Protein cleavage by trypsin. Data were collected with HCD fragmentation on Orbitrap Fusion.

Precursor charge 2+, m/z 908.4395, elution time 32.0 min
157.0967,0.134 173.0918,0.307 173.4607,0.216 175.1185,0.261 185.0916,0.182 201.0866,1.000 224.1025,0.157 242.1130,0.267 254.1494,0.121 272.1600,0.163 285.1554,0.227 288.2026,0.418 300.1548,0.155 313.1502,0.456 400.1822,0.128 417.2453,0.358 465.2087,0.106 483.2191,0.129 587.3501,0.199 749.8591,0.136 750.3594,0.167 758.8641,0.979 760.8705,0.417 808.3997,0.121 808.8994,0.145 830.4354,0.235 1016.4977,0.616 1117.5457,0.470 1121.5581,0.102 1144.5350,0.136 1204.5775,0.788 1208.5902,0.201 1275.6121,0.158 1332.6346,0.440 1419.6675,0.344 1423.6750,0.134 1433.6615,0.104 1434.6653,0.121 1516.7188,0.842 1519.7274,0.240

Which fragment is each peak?
| m/z | ion |
|---|---|
| 157.0967 | internal PS-CO |
| 173.0918 | a2 |
| 175.1185 | y1 |
| 185.0916 | internal PS |
| 201.0866 | b2 |
| 224.1025 | internal PSG-H2O |
| 242.1130 | internal PSG |
| 272.1600 | a3 |
| 288.2026 | y2 |
| 300.1548 | b3 |
| 313.1502 | internal PSGA |
| 400.1822 | internal PSGAS |
| 417.2453 | y3 |
| 587.3501 | y5 |
| 749.8591 | y15-H2O(2+) |
| 750.3594 | y15-H2O(2+) M+1 |
| 758.8641 | y15(2+) |
| 808.3997 | y16(2+) |
| 808.8994 | y16(2+) M+1 |
| 830.4354 | y7 |
| 1016.4977 | y9 |
| 1117.5457 | y10 |
| 1204.5775 | y11 |
| 1275.6121 | y12 |
| 1332.6346 | y13 |
| 1419.6675 | y14 |
| 1516.7188 | y15 |

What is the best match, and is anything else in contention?
AEVPSGASTGENEAVELR (confident)

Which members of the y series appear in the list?
y1, y2, y3, y5, y7, y9, y10, y11, y12, y13, y14, y15 and y16.